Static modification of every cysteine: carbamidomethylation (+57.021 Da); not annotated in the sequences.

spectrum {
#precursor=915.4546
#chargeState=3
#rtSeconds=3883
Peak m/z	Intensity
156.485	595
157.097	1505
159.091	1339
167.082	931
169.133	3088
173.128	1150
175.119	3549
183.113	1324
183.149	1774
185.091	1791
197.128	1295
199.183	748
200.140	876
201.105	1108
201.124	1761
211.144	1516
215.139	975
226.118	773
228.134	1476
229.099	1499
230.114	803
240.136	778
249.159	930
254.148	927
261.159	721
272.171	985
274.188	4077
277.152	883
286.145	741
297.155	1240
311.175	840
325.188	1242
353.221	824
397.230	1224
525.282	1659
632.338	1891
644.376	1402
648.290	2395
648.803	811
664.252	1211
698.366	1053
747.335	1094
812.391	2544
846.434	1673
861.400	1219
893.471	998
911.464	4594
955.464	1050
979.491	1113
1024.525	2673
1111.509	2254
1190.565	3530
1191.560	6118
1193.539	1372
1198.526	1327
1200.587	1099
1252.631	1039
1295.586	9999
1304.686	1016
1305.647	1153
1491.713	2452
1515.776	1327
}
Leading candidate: PLWQTGNVIPM(ox)PVPSSYNDITQDR [high]
Modifications: oxidation on M11; Elemental formula: C121H186N32O39S; Monoisotopic mass: 2743.3276 Da; Precursor mass error: +5.2 ppm; Bond coverage: 10 of 23; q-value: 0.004; Neutral mass: 2743.342 Da; Residues the ladder does not order: P1-L2, T5-M11, P12-V13, S16-Y17, N18-D19, I20-D23
Identified fragments: W immonium (159.091), y1 (175.119), a2 (183.149), b2 (211.144), b3 (397.230), b4 (525.282), y5 (632.338), y11 2+ (648.290), y7 (861.400), y9 (1111.509), y10 (1198.526), y11 (1295.586), y13 (1491.713)

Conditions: Protein cleavage by trypsin. Source instrument: Orbitrap Fusion Lumos.